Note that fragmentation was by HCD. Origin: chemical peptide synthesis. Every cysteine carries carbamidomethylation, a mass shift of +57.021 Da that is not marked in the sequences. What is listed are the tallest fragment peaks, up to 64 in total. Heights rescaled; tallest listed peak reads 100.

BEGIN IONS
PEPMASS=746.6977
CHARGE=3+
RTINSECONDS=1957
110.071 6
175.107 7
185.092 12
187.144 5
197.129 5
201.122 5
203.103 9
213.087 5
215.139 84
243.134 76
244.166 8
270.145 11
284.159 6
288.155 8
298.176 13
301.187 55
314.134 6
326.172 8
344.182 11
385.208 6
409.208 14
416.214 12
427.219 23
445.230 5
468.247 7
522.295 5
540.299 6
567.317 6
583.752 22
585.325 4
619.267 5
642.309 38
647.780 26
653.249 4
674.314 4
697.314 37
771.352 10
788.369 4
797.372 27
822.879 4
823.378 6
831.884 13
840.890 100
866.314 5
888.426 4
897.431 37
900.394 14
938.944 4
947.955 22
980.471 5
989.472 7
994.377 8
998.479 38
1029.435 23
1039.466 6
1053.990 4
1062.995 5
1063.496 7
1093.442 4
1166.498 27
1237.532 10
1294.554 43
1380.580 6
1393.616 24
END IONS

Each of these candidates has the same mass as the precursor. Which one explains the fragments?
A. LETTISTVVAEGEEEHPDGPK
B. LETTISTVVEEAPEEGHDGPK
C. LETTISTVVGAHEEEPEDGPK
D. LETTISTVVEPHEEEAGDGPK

The answer is LETTISTVVGAHEEEPEDGPK, option C. Matches (b and y ions) = 16 for A, 16 for B, 24 for C and 16 for D.

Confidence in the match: very high
Ions assigned:
840.890: y16++
215.139: a2
243.134: b2
301.187: y3
1294.554: y12
642.309: y6
998.479: y19++
697.314: y13++
897.431: y17++
1166.498: y10
797.372: y15++
647.780: y12++
1393.616: y13
427.219: b4-H2O
1029.435: y9
947.955: y18++
583.752: y10++
900.394: y8
831.884: y16-H2O++
416.214: y4
185.092: int TT-H2O
344.182: b3
270.145: int STV-H2O
1237.532: y11
771.352: y7
203.103: int TT
244.166: y2
288.155: int STV
326.172: b3-H2O
1063.496: y20++ iso1
175.107: int TT-CO
989.472: y19-H2O++
540.299: b5-H2O
284.159: y3-NH3
110.071: Imm-H
619.267: y11++
445.230: b4
201.122: int IS
1062.995: y20++
938.944: y18-H2O++
888.426: y17-H2O++
1053.990: y20-H2O++
788.369: y15-H2O++